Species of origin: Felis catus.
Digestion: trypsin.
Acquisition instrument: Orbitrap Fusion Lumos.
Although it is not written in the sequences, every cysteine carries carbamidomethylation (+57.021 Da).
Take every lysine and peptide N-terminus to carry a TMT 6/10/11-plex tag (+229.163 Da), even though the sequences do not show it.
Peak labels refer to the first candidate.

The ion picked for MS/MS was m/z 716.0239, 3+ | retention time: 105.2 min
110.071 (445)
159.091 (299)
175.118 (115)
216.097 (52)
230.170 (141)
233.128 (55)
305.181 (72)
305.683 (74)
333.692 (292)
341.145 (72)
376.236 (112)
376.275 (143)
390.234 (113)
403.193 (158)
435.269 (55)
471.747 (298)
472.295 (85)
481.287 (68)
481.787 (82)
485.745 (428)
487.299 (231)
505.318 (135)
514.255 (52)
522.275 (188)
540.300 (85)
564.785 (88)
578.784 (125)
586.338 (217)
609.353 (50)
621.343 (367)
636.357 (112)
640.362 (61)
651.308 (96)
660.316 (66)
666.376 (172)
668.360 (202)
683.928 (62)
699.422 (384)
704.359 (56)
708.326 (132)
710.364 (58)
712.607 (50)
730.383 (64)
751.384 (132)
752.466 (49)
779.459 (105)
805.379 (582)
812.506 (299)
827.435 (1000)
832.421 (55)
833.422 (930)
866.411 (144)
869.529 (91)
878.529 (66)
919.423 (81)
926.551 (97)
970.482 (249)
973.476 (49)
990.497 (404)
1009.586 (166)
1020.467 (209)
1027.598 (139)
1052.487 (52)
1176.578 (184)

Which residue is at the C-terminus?
Arginine, i.e. R.

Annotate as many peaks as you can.
110.071 imm(H), 159.091 imm(W), 175.118 y1, 230.170 intact tag, 341.145 PQD internal, 485.745 b6(2+), 487.299 y4, 522.275 b2, 578.784 b7(2+), 621.343 b3, 651.308 b8-H2O(2+), 660.316 b8(2+), 730.383 y6, 827.435 y7, 833.422 b5, 970.482 b6, 973.476 y8-NH3, 990.497 y8, 1176.578 y9

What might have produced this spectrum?
#1 YEVPDHWYPQDLQAR | high

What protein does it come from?
glutathione transferase (A0ABI7ZEY2), residues 115 to 129 (not unique: other genes encoding it, 2).

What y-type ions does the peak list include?
y1, y4, y6, y7, y8 and y9.

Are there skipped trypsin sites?
Zero.